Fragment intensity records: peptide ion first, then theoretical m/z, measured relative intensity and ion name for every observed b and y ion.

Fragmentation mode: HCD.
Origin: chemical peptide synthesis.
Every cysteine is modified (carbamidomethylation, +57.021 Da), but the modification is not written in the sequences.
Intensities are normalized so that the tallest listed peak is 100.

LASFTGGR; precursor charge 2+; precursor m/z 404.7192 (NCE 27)
175.119,2 [y1]
185.128,30 [b2]
272.160,4 [b3]
289.162,8 [y3]
390.210,25 [y4]
537.278,16 [y5]
624.310,100 [y6]
695.347,32 [y7]

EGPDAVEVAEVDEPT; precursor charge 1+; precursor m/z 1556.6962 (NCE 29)
217.118,15 [y2]
284.124,12 [b3]
399.151,8 [b4]
470.188,34 [b5]
569.257,70 [b6]
698.299,77 [b7]
760.336,4 [y7]
797.368,100 [b8]
859.404,5 [y8]
868.405,78 [b9]
997.447,96 [b10]
1096.516,48 [b11]
1211.543,38 [b12]
1340.585,40 [b13]
1370.632,4 [y13]

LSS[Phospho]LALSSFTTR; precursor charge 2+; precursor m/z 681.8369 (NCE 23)
175.119,3 [y1]
201.123,8 [b2]
276.167,4 [y2]
368.122,8 [b3]
377.214,11 [y3]
481.206,2 [b4]
524.283,13 [y4]
552.243,25 [b5]
581.779,3 [y10 2+]
611.315,31 [y5]
625.295,17 [y11 2+]
665.327,7 [b6]
698.347,100 [y6]
752.359,3 [b7]
811.431,86 [y7]
839.391,1 [b8]
882.468,60 [y8]
995.552,10 [y9]
1162.550,7 [y10]
1249.582,2 [y11]

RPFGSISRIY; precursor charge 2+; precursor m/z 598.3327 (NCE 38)
182.081,23 [y1]
254.161,4 [b2]
295.165,12 [y2]
373.203,8 [b7 2+]
401.230,4 [b3]
451.254,88 [b8 2+]
458.251,4 [b4]
507.796,15 [b9 2+]
520.282,12 [y9 2+]
538.298,8 [y4]
545.283,31 [b5]
651.382,4 [y5]
658.367,38 [b6]
738.414,8 [y6]
745.399,42 [b7]
795.436,46 [y7]
942.504,42 [y8]
1039.557,100 [y9]

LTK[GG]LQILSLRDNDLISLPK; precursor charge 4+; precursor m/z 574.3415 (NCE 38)
147.113,13 [y1]
215.139,6 [b2]
244.166,100 [y2]
285.684,3 [b4 2+]
349.713,3 [b5 2+]
357.250,7 [y3]
444.282,15 [y4]
457.277,12 [b3]
557.366,9 [y5]
570.361,8 [b4]
642.370,4 [y11 2+]
670.450,3 [y6]
685.886,28 [y12 2+]
698.420,18 [b5]
742.428,19 [y13 2+]
798.970,6 [y14 2+]
811.504,8 [b6]
812.954,1 [b13 2+]
862.999,2 [y15 2+]
919.541,2 [y16 2+]

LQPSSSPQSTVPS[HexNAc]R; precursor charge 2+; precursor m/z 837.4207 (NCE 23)
242.150,20 [b2]
562.283,9 [y3]
600.299,3 [b6]
661.352,1 [y4]
716.849,100 [y12 2+]
780.879,1 [y13 2+]
1074.543,6 [y8]
1112.558,4 [b11]
1161.575,2 [y9]
1248.607,1 [y10]
1432.691,17 [y12]

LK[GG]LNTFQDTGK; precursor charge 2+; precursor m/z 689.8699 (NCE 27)
147.113,6 [y1]
204.134,11 [y2]
305.182,18 [y3]
356.229,37 [b2]
420.209,14 [y4]
469.313,17 [b3]
548.267,9 [y5]
583.356,4 [b4]
633.328,40 [y10 2+]
684.404,3 [b5]
695.336,14 [y6]
796.384,16 [y7]
831.472,3 [b6]
910.427,45 [y8]
959.531,4 [b7]
1023.511,100 [y9]
1074.558,4 [b8]
1232.627,2 [b10]
1265.648,3 [y10]

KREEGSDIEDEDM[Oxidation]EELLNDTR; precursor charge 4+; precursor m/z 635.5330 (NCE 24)
175.119,3 [y1]
253.122,2 [y4 2+]
276.167,31 [y2]
309.664,12 [y5 2+]
366.206,7 [y6 2+]
391.194,12 [y3]
401.688,8 [b7 2+]
430.727,2 [y7 2+]
458.230,9 [b8 2+]
468.536,2 [b12 3+]
495.249,1 [y8 2+]
505.237,89 [y4]
517.547,15 [b13 3+]
522.751,11 [b9 2+]
560.562,24 [b14 3+]
568.766,4 [y9 2+]
580.265,12 [b10 2+]
600.310,1 [b5]
603.576,19 [b15 3+]
618.321,100 [y5]
626.280,3 [y10 2+]
641.270,3 [b16 3+]
644.786,15 [b11 2+]
702.300,60 [b12 2+]
731.405,61 [y6]
775.817,50 [b13 2+]
802.369,3 [b7]
840.339,65 [b14 2+]
860.447,22 [y7]
904.860,95 [b15 2+]
915.453,1 [b8]
961.402,53 [b16 2+]
989.490,12 [y8]
1017.944,4 [b17 2+]
1044.496,1 [b9]
1159.523,1 [b10]

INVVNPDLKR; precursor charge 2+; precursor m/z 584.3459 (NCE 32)
175.119,16 [y1]
228.134,100 [b2]
303.214,2 [y2]
314.692,2 [y5 2+]
327.203,46 [b3]
371.714,5 [y6 2+]
416.298,16 [y3]
421.248,5 [y7 2+]
426.271,4 [b4]
470.782,7 [y8 2+]
527.804,11 [y9 2+]
531.325,3 [y4]
540.314,2 [b5]
628.378,60 [y5]
742.421,77 [y6]
841.489,78 [y7]
940.557,38 [y8]
1054.600,14 [y9]

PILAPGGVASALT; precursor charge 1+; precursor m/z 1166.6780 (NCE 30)
211.144,21 [b2]
324.228,41 [b3]
395.265,41 [b4]
492.318,7 [b5]
549.340,5 [b6]
606.361,14 [b7]
705.429,29 [b8]
772.420,100 [y9]
776.466,13 [b9]
843.457,16 [y10]
863.499,10 [b10]
934.536,16 [b11]
1047.620,14 [b12]

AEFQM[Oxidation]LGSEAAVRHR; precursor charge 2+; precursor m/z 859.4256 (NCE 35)
175.119,100 [y1]
201.087,22 [b2]
312.178,17 [y2]
348.155,9 [b3]
476.214,9 [b4]
491.762,4 [y9 2+]
548.305,9 [y10 2+]
709.422,9 [y6]
759.386,9 [y13 2+]
982.518,13 [y9]

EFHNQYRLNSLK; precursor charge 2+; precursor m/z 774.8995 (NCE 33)
147.113,40 [y1]
260.197,15 [y2]
347.229,10 [y3]
414.177,55 [b3]
601.789,10 [b9 2+]
636.844,100 [y10 2+]
645.305,55 [b10 2+]
710.378,25 [y11 2+]
893.520,30 [y7]
1021.579,30 [y8]
1135.622,95 [y9]
1272.681,10 [y10]

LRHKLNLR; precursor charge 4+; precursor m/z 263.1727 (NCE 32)
175.119,100 [y1]
204.129,14 [b3 2+]
268.177,17 [b4 2+]
270.192,41 [b2]
288.203,60 [y2]
324.719,6 [b5 2+]
402.246,10 [y3]
407.251,27 [b3]
515.330,17 [y4]
535.346,32 [b4]
648.430,8 [b5]

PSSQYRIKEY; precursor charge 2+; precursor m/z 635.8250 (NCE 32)
182.081,20 [y1]
185.092,40 [b2]
272.124,7 [b3]
311.124,6 [y2]
360.177,4 [b6 2+]
400.183,8 [b4]
439.219,18 [y3]
480.767,33 [b8 2+]
543.783,14 [y8 2+]
545.288,62 [b9 2+]
552.303,5 [y4]
563.246,4 [b5]
587.299,27 [y9 2+]
708.404,22 [y5]
719.347,18 [b6]
832.431,13 [b7]
871.467,36 [y6]
960.526,44 [b8]
999.526,27 [y7]
1086.558,94 [y8]
1089.569,5 [b9]
1173.590,100 [y9]